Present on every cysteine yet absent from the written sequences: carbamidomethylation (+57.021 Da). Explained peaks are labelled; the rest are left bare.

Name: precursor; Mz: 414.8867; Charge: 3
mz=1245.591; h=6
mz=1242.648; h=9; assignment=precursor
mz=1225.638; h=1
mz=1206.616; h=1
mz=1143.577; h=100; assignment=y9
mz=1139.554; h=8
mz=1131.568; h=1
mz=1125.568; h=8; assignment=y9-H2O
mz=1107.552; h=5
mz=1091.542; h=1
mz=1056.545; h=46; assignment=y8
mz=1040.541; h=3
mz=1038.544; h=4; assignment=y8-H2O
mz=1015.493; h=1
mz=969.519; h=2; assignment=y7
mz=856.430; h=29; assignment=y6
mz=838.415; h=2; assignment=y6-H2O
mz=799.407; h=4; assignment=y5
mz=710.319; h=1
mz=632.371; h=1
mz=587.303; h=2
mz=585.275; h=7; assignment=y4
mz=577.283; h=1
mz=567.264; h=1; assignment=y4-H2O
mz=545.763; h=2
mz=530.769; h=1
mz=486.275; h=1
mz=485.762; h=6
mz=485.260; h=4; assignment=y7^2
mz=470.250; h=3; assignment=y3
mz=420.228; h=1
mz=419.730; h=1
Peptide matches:
1) VSSLGK[hydroxyisobutyryl]DWHK	high, 90%
Elemental formula: C56H87N15O17
Theoretical neutral mass: 1241.6404 Da
Mass error: -1.7 ppm
Explained intensity: 83%
Cleavages seen: 7 of 9
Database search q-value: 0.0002
Protein: Cysteine-rich protein 2 (Crip2, Q9DCT8)
Order not shown by the fragments: W8-K10

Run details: The sample is from Mus musculus. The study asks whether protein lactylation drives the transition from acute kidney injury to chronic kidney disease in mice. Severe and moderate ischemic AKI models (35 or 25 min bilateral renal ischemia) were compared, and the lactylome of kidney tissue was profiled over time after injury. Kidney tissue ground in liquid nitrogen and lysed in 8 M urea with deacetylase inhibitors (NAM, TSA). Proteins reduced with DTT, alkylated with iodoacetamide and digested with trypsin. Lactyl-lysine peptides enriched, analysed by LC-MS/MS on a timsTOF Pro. Sample conditions: material: kidney. Digestion: trypsin. Analysis was carried out on timsTOF Pro. Where isotope peaks gave a fragment's charge, it was converted to its singly charged m/z.